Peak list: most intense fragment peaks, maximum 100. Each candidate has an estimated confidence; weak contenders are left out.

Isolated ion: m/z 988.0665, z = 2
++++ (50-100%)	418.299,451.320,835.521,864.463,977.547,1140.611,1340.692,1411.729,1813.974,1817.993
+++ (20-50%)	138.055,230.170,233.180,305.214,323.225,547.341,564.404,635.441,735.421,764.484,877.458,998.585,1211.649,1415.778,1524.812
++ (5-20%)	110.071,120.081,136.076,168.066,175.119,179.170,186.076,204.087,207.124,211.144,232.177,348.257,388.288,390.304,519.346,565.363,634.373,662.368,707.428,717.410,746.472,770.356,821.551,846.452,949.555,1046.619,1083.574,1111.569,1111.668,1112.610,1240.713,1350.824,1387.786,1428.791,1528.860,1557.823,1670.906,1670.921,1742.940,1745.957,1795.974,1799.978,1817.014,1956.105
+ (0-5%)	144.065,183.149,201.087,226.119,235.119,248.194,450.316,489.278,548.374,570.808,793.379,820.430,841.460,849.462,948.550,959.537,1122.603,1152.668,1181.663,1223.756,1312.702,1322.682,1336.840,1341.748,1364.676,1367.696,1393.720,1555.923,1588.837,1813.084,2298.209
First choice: (+304.21)-LESTELYAEAIK(+304.21)
Estimated confidence: very high, 99%
Elemental formula: C77[13C]14H149N15[15N]4O28
Precursor mass error: +0.7 ppm
Intensity explained: 61%
Peak annotations: y1 = 451.320; y2 = 564.404; y3 = 635.441; y4 = 764.484; y5 = 835.521; y6 = 998.585; y7 = 1111.668; y8 = 1240.713; y9 = 1341.748; y10 = 1428.791; y11 = 1557.823; b1 = 418.299; b2 = 547.341; b3 = 634.373; b4 = 735.421; b5 = 864.463; b6 = 977.547; b7 = 1140.611; b8 = 1211.649; b9 = 1340.692; b10 = 1411.729; b11 = 1524.812; y4-H2O = 746.472; b4-H2O = 717.410; b5-H2O = 846.452; b6-H2O = 959.537; b7-H2O = 1122.603; b9-H2O = 1322.682; b10-H2O = 1393.720; a1 = 390.304; a2 = 519.346; a4 = 707.428; a6 = 949.555; a7 = 1112.610; a9 = 1312.702; AE internal = 201.087; immonium Y = 136.076; tag ion = 305.214

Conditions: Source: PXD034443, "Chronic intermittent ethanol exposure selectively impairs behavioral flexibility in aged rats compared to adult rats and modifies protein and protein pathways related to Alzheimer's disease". This sample is of Rattus norvegicus origin. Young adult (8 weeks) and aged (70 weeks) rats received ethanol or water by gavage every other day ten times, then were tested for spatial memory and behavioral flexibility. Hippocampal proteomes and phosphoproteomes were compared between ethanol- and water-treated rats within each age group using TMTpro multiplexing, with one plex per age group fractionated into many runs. Sample details: material: hippocampus; time: aged (70 weeks old at start); tmt mix: ethanol gavage and water gavage rats; fraction: 22. Peptides were produced with trypsin as the protease. Instrument | Q Exactive HF.